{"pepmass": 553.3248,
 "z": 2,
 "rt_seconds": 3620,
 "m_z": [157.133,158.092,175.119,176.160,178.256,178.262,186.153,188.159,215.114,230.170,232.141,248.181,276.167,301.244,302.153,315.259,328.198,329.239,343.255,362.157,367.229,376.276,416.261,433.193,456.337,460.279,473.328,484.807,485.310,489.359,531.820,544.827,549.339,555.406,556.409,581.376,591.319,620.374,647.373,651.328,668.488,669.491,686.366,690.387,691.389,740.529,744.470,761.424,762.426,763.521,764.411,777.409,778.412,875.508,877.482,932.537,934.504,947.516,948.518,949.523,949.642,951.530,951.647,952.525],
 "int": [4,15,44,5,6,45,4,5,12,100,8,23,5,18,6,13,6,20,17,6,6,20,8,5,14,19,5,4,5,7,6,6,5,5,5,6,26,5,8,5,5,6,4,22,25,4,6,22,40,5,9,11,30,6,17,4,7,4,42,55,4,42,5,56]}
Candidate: (tmt)-VMMVALGR
Chance of being right: 99%
Other possibilities: none close
PTMs: a TMT 6/10/11-plex tag on the N-terminus
Elemental formula: C45[13C]4H89N12[15N]O11S2
Monoisotopic mass: 1104.6350 Da
Share of listed intensity explained: 36%
Cleavages seen: 7 of 7
Neutral mass: 1104.635 Da
Residues whose order the peaks leave open: none
Assigned peaks: [(158.092, "y(1)-NH3"), (175.119, "y(1)"), (215.114, "y(2)-NH3"), (230.170, "cleaved tag"), (232.141, "y(2)"), (301.244, "a(1)"), (302.153, "int. MVA"), (328.198, "y(3)-NH3"), (329.239, "b(1)"), (362.157, "int. MMV"), (416.261, "y(4)"), (433.193, "int. MMVA"), (460.279, "b(2)"), (591.319, "b(3)"), (690.387, "b(4)"), (761.424, "b(5)"), (777.409, "y(7)")]

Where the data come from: Sample organism: Cricetulus griseus. Experimental condition: tmt channels: CHO-K1-IgG cells, CHL-YN-IgG cells, lung tissue (triplicates); fraction: 23. Protease used: trypsin. Fragment spectra were generated by HCD and measured on Orbitrap Fusion Lumos.